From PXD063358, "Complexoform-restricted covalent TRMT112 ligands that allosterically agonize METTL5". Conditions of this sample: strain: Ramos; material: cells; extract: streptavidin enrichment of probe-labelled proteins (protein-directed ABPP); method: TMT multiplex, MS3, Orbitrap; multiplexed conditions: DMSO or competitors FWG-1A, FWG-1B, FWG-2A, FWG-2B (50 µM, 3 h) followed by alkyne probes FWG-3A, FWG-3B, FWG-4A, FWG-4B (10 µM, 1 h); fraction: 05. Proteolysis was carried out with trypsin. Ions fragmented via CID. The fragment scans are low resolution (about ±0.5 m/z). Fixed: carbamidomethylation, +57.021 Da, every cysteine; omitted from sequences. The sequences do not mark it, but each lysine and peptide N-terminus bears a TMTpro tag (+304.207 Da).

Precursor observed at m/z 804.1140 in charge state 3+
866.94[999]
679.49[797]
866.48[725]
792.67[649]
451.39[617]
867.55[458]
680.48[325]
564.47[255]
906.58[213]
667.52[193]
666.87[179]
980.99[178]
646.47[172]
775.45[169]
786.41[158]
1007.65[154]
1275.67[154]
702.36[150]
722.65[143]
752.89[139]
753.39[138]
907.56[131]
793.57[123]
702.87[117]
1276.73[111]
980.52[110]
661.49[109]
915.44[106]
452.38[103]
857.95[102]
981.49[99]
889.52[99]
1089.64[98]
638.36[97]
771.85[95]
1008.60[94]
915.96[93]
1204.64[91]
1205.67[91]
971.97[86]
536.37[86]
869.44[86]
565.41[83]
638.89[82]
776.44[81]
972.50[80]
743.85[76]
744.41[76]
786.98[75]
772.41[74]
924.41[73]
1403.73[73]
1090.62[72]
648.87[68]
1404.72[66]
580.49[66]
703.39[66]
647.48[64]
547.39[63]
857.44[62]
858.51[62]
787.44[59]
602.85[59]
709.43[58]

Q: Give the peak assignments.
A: 451.39 -> y1 +K | 564.47 -> y2 +L | 679.49 -> y3 +D | 792.67 -> y4 +I | 906.58 -> y5 +N | 1007.65 -> y6 +T | 547.39 -> b2 +EL | 646.47 -> b3 +V | 775.45 -> b4 +E | 889.52 -> b5 +N | 1089.64 -> b7 +SL | 1204.64 -> b8 +D | 602.85 -> b8 2+ | 1275.67 -> b9 +A | 638.36 -> b9 2+ | 666.87 -> b10 2+ +G | 1403.73 -> b11 +A | 702.36 -> b11 2+ | 866.94 -> b14 2+ +TNI | 980.52 -> b16 2+ +DL | 743.85 -> b12-H2O 2+ | 857.44 -> b14-H2O 2+ | 661.49 -> y10 2+ or y3-H2O | 452.38 -> y1 M+1 | 565.41 -> y2 M+1 | 647.48 -> b3 M+1 | 680.48 -> y3 M+1 | 776.44 -> b4 M+1 | 793.57 -> y4 M+1 | 907.56 -> y5 M+1 | 1008.60 -> y6 M+1 | 1090.62 -> b7 M+1 | 1276.73 -> b9 M+1 | 1404.72 -> b11 M+1

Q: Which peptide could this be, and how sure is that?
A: ELVENSLDAGATNIDLK
Chance of being right: 99%

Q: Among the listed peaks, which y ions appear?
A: y1, y2, y3, y4, y5 and y6.

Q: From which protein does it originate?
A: Mismatch repair endonuclease PMS2 (PMS2, P54278), residues 41 to 57; number of other genes with the same peptide: 3.

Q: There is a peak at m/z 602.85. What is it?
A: The ion b8 2+ accounts for m/z 602.85: the first 8 residues (ELVENSLD), charge 2+.

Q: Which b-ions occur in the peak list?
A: b2, b3, b4, b5, b7, b8, b9, b10, b11, b14 and b16.